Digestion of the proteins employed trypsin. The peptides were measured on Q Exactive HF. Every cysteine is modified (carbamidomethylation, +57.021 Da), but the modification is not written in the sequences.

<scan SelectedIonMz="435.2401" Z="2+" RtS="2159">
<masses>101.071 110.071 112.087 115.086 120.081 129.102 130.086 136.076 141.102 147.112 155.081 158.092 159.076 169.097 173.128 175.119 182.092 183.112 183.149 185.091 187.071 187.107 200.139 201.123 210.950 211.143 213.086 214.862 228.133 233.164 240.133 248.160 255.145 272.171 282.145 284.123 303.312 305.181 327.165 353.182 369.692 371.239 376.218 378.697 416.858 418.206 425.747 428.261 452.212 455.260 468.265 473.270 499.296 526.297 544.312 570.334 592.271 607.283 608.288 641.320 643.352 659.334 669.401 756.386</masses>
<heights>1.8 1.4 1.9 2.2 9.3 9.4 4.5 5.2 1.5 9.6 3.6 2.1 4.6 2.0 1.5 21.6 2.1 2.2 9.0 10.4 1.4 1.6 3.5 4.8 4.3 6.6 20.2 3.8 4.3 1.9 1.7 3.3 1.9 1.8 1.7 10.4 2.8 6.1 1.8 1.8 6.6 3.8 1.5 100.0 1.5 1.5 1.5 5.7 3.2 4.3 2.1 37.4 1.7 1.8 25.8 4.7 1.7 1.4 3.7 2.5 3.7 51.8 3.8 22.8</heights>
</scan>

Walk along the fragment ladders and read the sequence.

The precursor, m/z 435.2401 with charge state 2+, has neutral mass 868.466 Da.

In the y series, reading runs from the C-terminus and begins at water plus a proton (19.018):
y1 147.112: +128.094 = K
y2 248.160: +101.048 = T
y3 305.181: +57.021 = G
y4 376.218: +71.037 = A
y5 473.270: +97.052 = P
y6 544.312: +71.042 = A
y7 659.334: +115.022 = D
y8 756.386: +97.052 = P
From the last y ion up to MH+: 113.09 = L/I

We match the spectrum to LPDAPAGTK, calculated mass 868.465 Da. The ladders do not distinguish L from I.

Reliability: 0.99
Annotated peaks: 129.102 = y1-H2O, 130.086 = y1-NH3, 141.102 = internal AP-CO, 147.112 = y1, 159.076 = internal GT, 169.097 = internal AP, 183.149 = a2, 185.091 = internal PD-CO, 187.071 = internal DA, 211.143 = b2, 213.086 = internal PD, 228.133 = y5-H2O 2+, 240.133 = internal APA, 248.160 = y2, 284.123 = internal PDA, 305.181 = y3, 327.165 = internal PAGT, 369.692 = y8-H2O 2+, 376.218 = y4, 378.697 = y8 2+, 452.212 = internal PDAPA, 455.260 = y5-H2O, 473.270 = y5, 526.297 = y6-H2O, 544.312 = y6, 641.320 = y7-H2O, 659.334 = y7, 756.386 = y8